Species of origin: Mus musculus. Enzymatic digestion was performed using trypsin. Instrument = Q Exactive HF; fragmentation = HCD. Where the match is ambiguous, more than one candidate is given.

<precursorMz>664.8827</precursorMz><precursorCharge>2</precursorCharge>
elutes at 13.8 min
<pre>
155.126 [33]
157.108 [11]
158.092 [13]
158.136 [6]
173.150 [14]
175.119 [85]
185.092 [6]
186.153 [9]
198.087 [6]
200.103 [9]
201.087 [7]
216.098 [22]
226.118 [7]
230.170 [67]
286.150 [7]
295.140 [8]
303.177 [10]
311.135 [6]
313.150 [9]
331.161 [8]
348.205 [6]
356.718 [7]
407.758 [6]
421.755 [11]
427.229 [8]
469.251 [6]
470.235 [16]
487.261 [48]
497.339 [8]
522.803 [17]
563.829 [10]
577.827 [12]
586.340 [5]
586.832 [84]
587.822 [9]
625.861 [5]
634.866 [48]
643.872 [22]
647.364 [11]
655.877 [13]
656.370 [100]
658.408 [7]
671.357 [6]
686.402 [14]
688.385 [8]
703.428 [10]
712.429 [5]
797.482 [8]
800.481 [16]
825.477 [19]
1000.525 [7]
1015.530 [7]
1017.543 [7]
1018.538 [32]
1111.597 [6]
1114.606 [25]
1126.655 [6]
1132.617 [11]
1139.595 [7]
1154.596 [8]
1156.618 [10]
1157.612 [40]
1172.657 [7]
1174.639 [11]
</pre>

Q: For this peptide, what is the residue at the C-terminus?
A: R = arginine.

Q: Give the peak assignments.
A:
ion	m/z
y1	175.119
y2	303.177
y4	487.261
b2	201.087
b4	686.402
b5²⁺	421.755
b8²⁺	577.827
y1-H2O	157.108
y1-NH3	158.092
y2-NH3	286.150
y4-H2O	469.251
y4-NH3	470.235
b3-H2O	311.135
b5-NH3	825.477
a4	658.408
p-H2O²⁺	655.877
p-NH3²⁺	656.370
int PSQ-H2O	295.140
int PSQ	313.150
whole tag	230.170

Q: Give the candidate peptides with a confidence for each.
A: [Acetyl]-ASQK[TMT6plex]RPSQR
Probability: 99%

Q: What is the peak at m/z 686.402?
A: The signal at m/z 686.402 is annotated b4: the first 4 residues (ASQK), charge 1+.